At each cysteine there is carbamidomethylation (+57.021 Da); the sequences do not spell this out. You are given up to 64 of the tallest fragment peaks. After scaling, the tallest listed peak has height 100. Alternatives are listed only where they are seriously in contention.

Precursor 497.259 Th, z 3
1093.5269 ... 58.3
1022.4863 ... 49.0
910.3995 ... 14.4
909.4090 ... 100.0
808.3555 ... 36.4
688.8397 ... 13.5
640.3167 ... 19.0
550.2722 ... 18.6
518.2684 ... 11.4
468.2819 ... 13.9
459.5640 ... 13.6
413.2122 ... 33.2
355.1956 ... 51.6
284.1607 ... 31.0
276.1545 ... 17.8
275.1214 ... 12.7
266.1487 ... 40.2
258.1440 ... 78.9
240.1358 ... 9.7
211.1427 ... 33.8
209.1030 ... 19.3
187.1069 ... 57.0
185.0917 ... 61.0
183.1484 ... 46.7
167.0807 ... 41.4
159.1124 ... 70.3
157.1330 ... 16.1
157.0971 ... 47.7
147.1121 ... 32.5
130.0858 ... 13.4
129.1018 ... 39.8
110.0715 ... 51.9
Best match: LPSVALTEEHHEK (confident)
Mods: none | Formula: C65H104N18O22 | Monoisotopic mass: 1488.7573 Da | Share of listed intensity explained: 93% | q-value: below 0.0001
What each peak is: 110.0715 -> immonium H | 129.1018 -> y1-H2O | 130.0858 -> y1-NH3 | 147.1121 -> y1 | 157.0971 -> int PS-CO | 159.1124 -> int SV-CO | 167.0807 -> int PS-H2O | 183.1484 -> a2 | 185.0917 -> int PS | 187.1069 -> int SV | 211.1427 -> b2 | 258.1440 -> y2-H2O | 266.1487 -> int PSV-H2O | 276.1545 -> y2 | 284.1607 -> int PSV | 355.1956 -> int PSVA | 413.2122 -> y3 | 459.5640 -> y12^3+ | 468.2819 -> b5 | 550.2722 -> y4 | 640.3167 -> y11^2+ | 688.8397 -> y12^2+ | 808.3555 -> y6 | 909.4090 -> y7 | 1022.4863 -> y8 | 1093.5269 -> y9

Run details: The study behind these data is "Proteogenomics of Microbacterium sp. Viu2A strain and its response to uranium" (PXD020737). Biological source: Microbacterium sp. Protease: trypsin. The instrument in this experiment was Q Exactive HF.